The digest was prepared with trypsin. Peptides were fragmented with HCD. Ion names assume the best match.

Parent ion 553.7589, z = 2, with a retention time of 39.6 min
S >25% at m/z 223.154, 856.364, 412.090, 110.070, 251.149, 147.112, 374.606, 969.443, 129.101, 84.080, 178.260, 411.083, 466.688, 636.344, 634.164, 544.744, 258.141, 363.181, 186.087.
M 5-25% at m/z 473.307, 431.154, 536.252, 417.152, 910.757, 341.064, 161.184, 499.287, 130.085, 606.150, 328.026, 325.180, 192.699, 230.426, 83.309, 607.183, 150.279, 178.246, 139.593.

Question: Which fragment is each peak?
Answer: 147.112 (y1); 363.181 (y3); 856.364 (y7); 969.443 (y8); 251.149 (b2); 129.101 (y1-H2O); 130.085 (y1-NH3); 258.141 (y2-H2O); 223.154 (a2); 84.080 (immonium K-NH3); 110.070 (immonium H)

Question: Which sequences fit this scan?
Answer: HIESYNSEK 0.95